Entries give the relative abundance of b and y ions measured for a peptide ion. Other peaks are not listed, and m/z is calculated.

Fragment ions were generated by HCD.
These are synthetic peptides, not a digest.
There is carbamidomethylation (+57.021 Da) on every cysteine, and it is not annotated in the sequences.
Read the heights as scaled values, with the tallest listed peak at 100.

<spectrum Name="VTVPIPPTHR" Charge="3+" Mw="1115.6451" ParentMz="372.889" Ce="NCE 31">
<mz>175.119 201.123 255.643 304.169 312.178 397.245 413.226 510.278 607.331 720.415 817.468</mz>
<y>19 16 14 85 5 4 9 67 100 6 12</y>
<label>"y1" "b2" "y4 2+" "y5 2+" "y2" "b4" "y3" "y4" "y5" "y6" "y7"</label>
</spectrum>

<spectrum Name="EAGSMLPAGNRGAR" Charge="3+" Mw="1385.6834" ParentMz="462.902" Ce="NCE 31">
<mz>175.119 201.087 315.675 351.194 399.720 456.262 521.782 565.298 593.809 629.328 630.343 798.433</mz>
<y>4 2 1 3 100 42 29 9 36 6 2 3</y>
<label>"y1" "b2" "y6 2+" "y7 2+" "y8 2+" "y9 2+" "y10 2+" "y11 2+" "y12 2+" "y13 2+" "y6" "y8"</label>
</spectrum>

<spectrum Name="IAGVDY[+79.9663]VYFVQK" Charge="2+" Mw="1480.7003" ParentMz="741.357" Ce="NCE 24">
<mz>147.113 185.128 242.150 275.171 341.218 374.240 456.245 521.308 571.252 620.786 649.297 684.372 684.815 699.275 783.440 798.343 961.407 1026.470 1108.475 1141.497 1207.543 1240.565 1297.586 1335.602 1368.624</mz>
<y>10 38 29 17 27 20 10 30 18 16 48 36 66 7 20 11 10 25 9 100 6 11 54 3 11</y>
<label>"y1" "b2" "b3" "y2" "b4" "y3" "b5" "y4" "y8 2+" "y9 2+" "y10 2+" "y5" "y11 2+" "b6" "y6" "b7" "b8" "y7" "b9" "y8" "b10" "y9" "y10" "b11" "y11"</label>
</spectrum>

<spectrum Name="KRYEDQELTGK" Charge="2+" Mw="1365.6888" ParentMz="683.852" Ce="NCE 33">
<mz>147.113 204.134 285.203 305.182 346.672 410.701 418.266 475.222 531.764 547.309 577.309 610.799 619.804 692.336 790.394 820.395 949.437 1062.521 1163.569 1220.591 1238.601</mz>
<y>37 100 10 92 6 6 25 28 16 5 11 8 8 87 8 18 93 48 23 16 18</y>
<label>"y1" "y2" "b2" "y3" "b5 2+" "b6 2+" "y4" "b7 2+" "b8 2+" "y5" "b4" "b10 2+" "y10 2+" "b5" "y7" "b6" "b7" "b8" "b9" "b10" "y10"</label>
</spectrum>

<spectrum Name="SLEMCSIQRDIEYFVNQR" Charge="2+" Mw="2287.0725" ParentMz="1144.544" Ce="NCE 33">
<mz>175.119 201.123 303.178 330.166 417.220 461.206 516.289 663.357 670.341 708.269 731.837 826.421 834.429 914.444 955.463 979.964 1068.547 1105.513 1183.574 1220.540 1333.624 1462.667 1625.730</mz>
<y>53 28 21 39 27 8 22 36 6 5 7 81 22 6 21 100 69 14 30 75 7 47 7</y>
<label>"y1" "b2" "y2" "b3" "y3" "b4" "y4" "y5" "y10 2+" "b6" "b12 2+" "y6" "y13 2+" "y14 2+" "y7" "y15 2+" "y8" "b9" "y9" "b10" "b11" "b12" "b13"</label>
</spectrum>

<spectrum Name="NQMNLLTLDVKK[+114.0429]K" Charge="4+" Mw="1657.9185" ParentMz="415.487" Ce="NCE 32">
<mz>147.113 243.109 308.711 366.224 374.149 389.251 422.766 473.290 488.192 517.346 529.832 601.276 616.414 731.441 844.525 945.573</mz>
<y>26 66 19 28 30 45 36 100 46 35 22 51 36 90 16 35</y>
<label>"y1" "b2" "y4 2+" "y5 2+" "b3" "y2" "y6 2+" "y7 2+" "b4" "y3" "y8 2+" "b5" "y4" "y5" "y6" "y7"</label>
</spectrum>

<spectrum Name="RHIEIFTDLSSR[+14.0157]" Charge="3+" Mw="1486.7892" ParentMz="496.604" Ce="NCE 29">
<mz>189.135 204.129 268.651 276.167 294.167 325.193 346.682 363.199 398.727 407.251 449.251 476.283 506.764 536.294 591.310 649.378 692.357 796.446 839.426 952.510 1012.521</mz>
<y>11 2 51 10 11 27 3 49 10 14 7 53 8 87 77 100 95 33 34 7 14</y>
<label>"y1" "b3 2+" "b4 2+" "y2" "b2" "b5 2+" "y6 2+" "y3" "b6 2+" "b3" "b7 2+" "y4" "b8 2+" "b4" "y5" "b5" "y6" "b6" "y7" "y8" "b8"</label>
</spectrum>

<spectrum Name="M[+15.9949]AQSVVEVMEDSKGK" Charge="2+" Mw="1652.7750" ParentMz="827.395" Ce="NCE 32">
<mz>147.113 204.134 219.080 347.138 419.261 434.170 533.239 534.288 632.307 663.331 718.359 794.371 860.418 893.440 1022.482 1121.551 1220.619 1307.651 1435.710</mz>
<y>10 13 32 61 28 18 15 10 7 16 20 43 7 30 51 100 26 55 15</y>
<label>"y1" "y2" "b2" "b3" "y4" "b4" "b5" "y5" "b6" "y6" "y13 2+" "y7" "b8" "y8" "y9" "y10" "y11" "y12" "y13"</label>
</spectrum>

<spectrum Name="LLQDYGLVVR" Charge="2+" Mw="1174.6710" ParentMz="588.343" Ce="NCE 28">
<mz>175.119 227.175 274.187 353.716 355.234 373.256 470.261 475.259 486.340 531.801 543.361 633.324 690.346 706.425 803.430 821.452 902.498 949.510 1062.594</mz>
<y>8 43 17 3 12 25 9 38 9 15 53 3 2 43 2 79 5 100 8</y>
<label>"y1" "b2" "y2" "y6 2+" "b3" "y3" "b4" "y8 2+" "y4" "y9 2+" "y5" "b5" "b6" "y6" "b7" "y7" "b8" "y8" "y9"</label>
</spectrum>

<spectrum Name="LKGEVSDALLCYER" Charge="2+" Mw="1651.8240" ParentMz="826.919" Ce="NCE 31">
<mz>175.119 242.186 299.208 304.162 428.250 467.225 527.319 614.351 627.255 729.378 740.340 770.377 800.415 853.424 913.499 924.461 1026.583 1039.488 1126.520 1225.588 1354.631 1411.652 1478.720</mz>
<y>19 29 6 6 15 10 14 3 28 8 25 46 6 16 6 42 5 25 76 40 13 100 3</y>
<label>"y1" "b2" "b3" "y2" "b4" "y3" "b5" "b6" "y4" "b7" "y5" "y13 2+" "b8" "y6" "b9" "y7" "b10" "y8" "y9" "y10" "y11" "y12" "b13"</label>
</spectrum>

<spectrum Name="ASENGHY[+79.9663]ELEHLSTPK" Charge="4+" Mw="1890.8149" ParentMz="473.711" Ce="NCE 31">
<mz>147.113 159.076 244.166 341.698 345.213 432.245 478.554 497.561 535.575 545.329 578.589 582.577 607.600 648.797 682.388 717.327 745.837 802.859 811.431</mz>
<y>76 55 100 53 7 44 12 29 65 50 21 12 97 13 45 35 42 26 9</y>
<label>"y1" "b2" "y2" "y6 2+" "y3" "y4" "y11 3+" "y12 3+" "y13 3+" "y5" "y14 3+" "b15 3+" "y15 3+" "y10 2+" "y6" "y11 2+" "y12 2+" "y13 2+" "y7"</label>
</spectrum>

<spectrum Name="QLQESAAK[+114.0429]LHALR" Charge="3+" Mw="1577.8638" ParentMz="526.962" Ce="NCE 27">
<mz>175.119 242.150 248.653 288.203 359.240 370.208 426.264 461.783 496.299 497.301 540.817 605.339 609.383 669.368 725.910 851.521 922.558</mz>
<y>14 26 9 7 22 7 14 35 28 55 95 100 19 69 16 8 6</y>
<label>"y1" "b2" "y4 2+" "y2" "y3" "b3" "y6 2+" "y7 2+" "y4" "y8 2+" "y9 2+" "y10 2+" "y5" "y11 2+" "y12 2+" "y6" "y7"</label>
</spectrum>